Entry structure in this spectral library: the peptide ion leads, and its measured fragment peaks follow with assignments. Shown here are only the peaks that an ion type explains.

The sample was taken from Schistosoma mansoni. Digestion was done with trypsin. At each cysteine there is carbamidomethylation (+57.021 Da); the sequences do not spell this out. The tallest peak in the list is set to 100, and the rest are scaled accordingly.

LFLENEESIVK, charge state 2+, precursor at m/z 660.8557
102.055	6	imm E
120.081	100	imm F
129.102	19	y1-H2O
130.086	10	y1-NH3
147.113	18	y1
173.128	4	int. SI-CO
183.113	2	int. SI-H2O
201.124	6	int. SI
215.139	9	int. LE-CO
216.097	3	int. EN-CO
226.082	4	int. EN-H2O
233.164	82	a2
243.133	9	int. LE
244.092	11	int. EN
246.181	10	y2
261.159	37	b2
355.124	4	int. ENE-H2O
357.177	3	int. LEN
359.264	4	y3
373.134	9	int. ENE
446.296	12	y4
460.164	4	int. NEES
486.218	3	int. LENE
575.343	5	y5
704.390	3	y6
801.389	3	y7-NH3
818.425	17	y7
929.455	4	y8-H2O
930.443	3	y8-NH3
947.467	17	y8
1060.547	12	y9
ID confidence: 99%

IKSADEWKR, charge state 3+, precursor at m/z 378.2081
84.045	18	imm E-H2O
84.081	72	imm K-NH3
86.097	100	imm L/I
101.108	3	imm K
102.055	8	imm E
112.087	2	imm R-NH3
159.077	10	int. SA
175.119	24	y1
242.186	1	b2
245.077	1	int. DE
274.103	4	int. SAD
300.667	2	y4-H2O^2
303.214	8	y2
367.186	2	y5^2
489.293	12	y3
600.322	2	y4-H2O
618.335	16	y4
715.358	1	y5-H2O
716.342	2	y5-NH3
733.365	30	y5
804.401	15	y6
873.417	4	y7-H2O
891.433	35	y7
1019.529	2	y8
ID confidence: 99%

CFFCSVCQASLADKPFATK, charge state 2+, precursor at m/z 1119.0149
248.161	13	y2
280.111	91	a2
289.096	9	int. CQ
308.106	69	b2
316.165	7	int. PFA
319.198	12	y3
360.134	6	int. CQA
455.174	70	b3
563.319	100	y5
691.415	67	y6
806.441	26	y7
877.478	27	y8
1077.587	17	y10
1148.622	16	y11
1259.672	12	y12-NH3
1276.681	17	y12
1436.715	93	y13
1535.784	13	y14
1622.815	30	y15
1782.843	15	y16
ID confidence: 99%